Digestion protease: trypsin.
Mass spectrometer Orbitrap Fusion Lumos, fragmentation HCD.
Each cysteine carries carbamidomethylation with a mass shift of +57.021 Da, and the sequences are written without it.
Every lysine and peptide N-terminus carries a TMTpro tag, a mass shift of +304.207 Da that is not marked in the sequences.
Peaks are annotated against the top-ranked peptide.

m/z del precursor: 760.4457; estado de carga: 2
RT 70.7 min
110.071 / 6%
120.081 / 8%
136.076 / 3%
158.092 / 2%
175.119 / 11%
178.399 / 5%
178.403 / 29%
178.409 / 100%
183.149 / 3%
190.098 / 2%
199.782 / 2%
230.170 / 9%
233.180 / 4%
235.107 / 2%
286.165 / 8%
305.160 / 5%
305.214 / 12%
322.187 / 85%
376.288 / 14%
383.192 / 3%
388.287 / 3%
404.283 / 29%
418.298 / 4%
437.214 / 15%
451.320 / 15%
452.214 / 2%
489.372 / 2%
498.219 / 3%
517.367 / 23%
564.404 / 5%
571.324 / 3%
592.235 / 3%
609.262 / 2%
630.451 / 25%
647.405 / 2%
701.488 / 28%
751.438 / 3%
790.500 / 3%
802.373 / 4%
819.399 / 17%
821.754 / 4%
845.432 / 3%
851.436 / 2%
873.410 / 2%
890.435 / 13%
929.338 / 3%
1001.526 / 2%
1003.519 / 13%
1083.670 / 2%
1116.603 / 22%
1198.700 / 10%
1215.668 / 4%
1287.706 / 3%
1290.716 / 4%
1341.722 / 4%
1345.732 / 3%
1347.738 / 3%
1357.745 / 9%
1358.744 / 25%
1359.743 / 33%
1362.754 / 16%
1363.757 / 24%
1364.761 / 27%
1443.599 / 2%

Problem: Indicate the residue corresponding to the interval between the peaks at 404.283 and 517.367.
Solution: Difference 113.084, in line with leucine or isoleucine (L/I) (residue mass 113.084).

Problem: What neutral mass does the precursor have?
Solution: 1518.877 Da = 2 × (m/z − 1.00728).

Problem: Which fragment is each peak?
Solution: y_1 +R 175.12, y_2 +F 322.19, y_3 +D 437.21, y_5 +GD 609.26, y_7 +PL 819.40, y_8 +A 890.44, y_9 +L 1003.52, y_10 +L 1116.60, b_1 +V 404.28, b_2 +L 517.37, b_3 +L 630.45, b_4 +A 701.49, b_8 1083.67, b_9 +D 1198.70, y_1-17 158.09, y_2-17 305.16, y_5-17 592.24, y_7-17 802.37, y_8-17 873.41, a_1 376.29, a_2 489.37, precursor-18^2 751.44, int(PLGD) 383.19, int(PLGDD) 498.22, imm F 120.08, intact tag 305.21

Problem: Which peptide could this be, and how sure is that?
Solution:
#1 VLLAPLGDDFR [99%]

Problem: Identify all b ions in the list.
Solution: b1, b2, b3, b4, b8 and b9.